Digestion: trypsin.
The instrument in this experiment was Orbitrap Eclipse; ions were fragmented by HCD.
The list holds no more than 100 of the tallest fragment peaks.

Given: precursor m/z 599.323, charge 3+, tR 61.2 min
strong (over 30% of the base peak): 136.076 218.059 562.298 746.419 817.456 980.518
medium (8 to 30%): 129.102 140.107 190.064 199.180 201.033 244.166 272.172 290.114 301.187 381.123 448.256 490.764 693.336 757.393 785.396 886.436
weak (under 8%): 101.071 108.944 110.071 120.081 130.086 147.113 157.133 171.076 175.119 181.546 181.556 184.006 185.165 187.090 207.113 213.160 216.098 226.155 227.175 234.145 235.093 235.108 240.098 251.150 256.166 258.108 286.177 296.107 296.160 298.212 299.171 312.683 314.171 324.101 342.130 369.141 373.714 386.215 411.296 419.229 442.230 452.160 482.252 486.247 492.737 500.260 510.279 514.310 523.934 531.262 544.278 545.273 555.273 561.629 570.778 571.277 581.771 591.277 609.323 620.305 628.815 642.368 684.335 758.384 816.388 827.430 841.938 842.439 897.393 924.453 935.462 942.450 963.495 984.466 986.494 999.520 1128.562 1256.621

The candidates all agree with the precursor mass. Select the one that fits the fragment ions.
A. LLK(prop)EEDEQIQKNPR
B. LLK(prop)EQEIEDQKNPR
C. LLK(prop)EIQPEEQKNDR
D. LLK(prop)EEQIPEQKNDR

B
Matched b and y ions stand at 12 for A, 17 for B, 8 for C and 11 for D.

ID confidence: fairly high, 90%
Fragment ions: {"175.119": "y1 +R", "272.172": "y2 +P", "386.215": "y3 +N", "514.310": "y4 +K", "642.368": "y5 +Q", "757.393": "y6 +D", "886.436": "y7 +E", "999.520": "y8 +I", "500.260": "y8++", "1128.562": "y9 +E", "1256.621": "y10 +Q", "628.815": "y10++", "693.336": "y11++ +E", "785.396": "y12++ +K(prop)", "523.934": "y12+++", "841.938": "y13++ +L", "561.629": "y13+++", "227.175": "b2 +LL", "411.296": "b3 +K(prop)", "620.305": "y10-NH3++", "684.335": "y11-H2O++", "199.180": "a2", "101.071": "Q immonium", "842.439": "y13++ 13C"}